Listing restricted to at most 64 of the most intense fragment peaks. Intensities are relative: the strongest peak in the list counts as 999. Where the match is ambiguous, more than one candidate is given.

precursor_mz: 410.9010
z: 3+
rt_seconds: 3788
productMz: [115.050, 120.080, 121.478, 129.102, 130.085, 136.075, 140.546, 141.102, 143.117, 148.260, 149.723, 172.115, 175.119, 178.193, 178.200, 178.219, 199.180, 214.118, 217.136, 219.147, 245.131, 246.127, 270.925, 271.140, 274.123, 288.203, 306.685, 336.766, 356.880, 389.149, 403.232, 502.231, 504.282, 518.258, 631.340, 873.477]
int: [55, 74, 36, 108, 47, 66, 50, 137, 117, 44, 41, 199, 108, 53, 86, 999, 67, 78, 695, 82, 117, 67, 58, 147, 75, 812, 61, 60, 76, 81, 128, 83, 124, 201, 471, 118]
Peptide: MILK(gg)IDDIR - near certain, 99%
Modified residues: a diglycine remnant of ubiquitin on K4
Molecular formula: C53H95N15O16S
Calculated monoisotopic mass: 1229.6802 Da
Bond coverage: 7 of 8
Protein's organism: Homo sapiens
Observed mass: 1229.681 Da
Assignments: 175.119 [y1]; 217.136 [a2]; 245.131 [b2]; 288.203 [y2]; 403.232 [y3]; 518.258 [y4]; 631.340 [y5]; 873.477 [y6]

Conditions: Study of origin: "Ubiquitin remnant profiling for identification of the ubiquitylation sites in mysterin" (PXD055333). Source species: Homo sapiens. Recorded for this sample: strain: HEK293T; material: cells; genotype: mysterin ATPase mutant (K2426A/K2775A) overexpression; extract: K-ε-GG ubiquitin remnant peptide enrichment. Proteins were cut into peptides with trypsin. Spectra were recorded on Orbitrap Fusion Lumos using HCD fragmentation.